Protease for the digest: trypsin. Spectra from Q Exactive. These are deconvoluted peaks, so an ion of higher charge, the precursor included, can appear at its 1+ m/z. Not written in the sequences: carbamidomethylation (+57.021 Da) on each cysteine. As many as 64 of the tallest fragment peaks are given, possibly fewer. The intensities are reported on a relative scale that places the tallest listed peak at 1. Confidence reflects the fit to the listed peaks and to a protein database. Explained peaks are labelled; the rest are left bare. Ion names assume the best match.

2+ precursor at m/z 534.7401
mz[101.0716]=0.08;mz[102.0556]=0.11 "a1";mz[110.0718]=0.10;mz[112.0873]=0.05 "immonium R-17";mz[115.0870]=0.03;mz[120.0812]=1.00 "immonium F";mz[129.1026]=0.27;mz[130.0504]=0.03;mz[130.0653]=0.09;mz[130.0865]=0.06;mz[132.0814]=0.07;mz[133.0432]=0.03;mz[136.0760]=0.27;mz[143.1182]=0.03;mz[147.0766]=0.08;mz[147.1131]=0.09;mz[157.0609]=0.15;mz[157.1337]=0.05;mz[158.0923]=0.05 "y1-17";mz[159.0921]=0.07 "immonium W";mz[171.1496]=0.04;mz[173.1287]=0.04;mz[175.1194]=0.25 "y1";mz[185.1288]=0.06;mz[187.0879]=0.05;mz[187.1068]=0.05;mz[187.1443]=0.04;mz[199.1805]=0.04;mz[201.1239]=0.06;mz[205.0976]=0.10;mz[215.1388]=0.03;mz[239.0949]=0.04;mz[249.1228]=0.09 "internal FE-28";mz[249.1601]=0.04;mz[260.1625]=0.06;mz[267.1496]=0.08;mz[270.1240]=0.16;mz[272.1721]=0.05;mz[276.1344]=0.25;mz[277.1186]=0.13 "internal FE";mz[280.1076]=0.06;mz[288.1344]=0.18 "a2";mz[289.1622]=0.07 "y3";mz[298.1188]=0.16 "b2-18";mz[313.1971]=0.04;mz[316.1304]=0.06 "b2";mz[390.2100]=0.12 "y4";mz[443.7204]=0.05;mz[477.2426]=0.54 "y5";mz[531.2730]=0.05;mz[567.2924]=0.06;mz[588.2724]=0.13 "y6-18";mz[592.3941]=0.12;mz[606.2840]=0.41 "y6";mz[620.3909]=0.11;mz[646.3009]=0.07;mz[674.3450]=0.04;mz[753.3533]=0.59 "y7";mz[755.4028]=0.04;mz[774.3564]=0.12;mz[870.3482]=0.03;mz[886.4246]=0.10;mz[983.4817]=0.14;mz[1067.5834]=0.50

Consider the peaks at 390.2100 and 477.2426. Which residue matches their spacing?
Spacing 87.0326 -> serine (S), residue mass 87.0320.

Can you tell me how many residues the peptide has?
Residues: 9.

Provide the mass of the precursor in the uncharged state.
The m/z less the proton mass (1.00728), all multiplied by 2, is 1067.466 Da.

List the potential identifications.
EWFESTGGR
Reliability: 99%